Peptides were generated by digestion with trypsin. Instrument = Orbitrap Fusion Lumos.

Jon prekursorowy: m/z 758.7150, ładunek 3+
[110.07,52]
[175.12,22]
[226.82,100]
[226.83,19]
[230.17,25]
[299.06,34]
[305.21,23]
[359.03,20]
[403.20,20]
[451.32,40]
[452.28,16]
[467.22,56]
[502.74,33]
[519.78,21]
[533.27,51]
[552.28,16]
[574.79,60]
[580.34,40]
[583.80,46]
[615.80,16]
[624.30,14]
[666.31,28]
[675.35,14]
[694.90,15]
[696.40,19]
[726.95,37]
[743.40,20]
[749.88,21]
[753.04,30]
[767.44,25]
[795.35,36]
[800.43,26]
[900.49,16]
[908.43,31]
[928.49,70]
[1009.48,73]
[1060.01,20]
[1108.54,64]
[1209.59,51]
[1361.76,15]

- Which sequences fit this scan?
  {"(+304.21)-FQYGQHTVTLETGMMAR": "99%"}

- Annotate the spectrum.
  imm H 110.07, y1 175.12, whole tag 305.21, b1 452.28, b6 2+ 533.27, b7-H2O 2+ 574.79, b2 580.34, b7 2+ 583.80, y6 666.31, b9-NH3 2+ 675.35, b3 743.40, parent-NH3 3+ 753.04, y7 795.35, b4 800.43, a5 900.49, y8 908.43, b5 928.49, y9 1009.48, y10 1108.54, y11 1209.59

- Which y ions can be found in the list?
  y1, y6, y7, y8, y9, y10 and y11.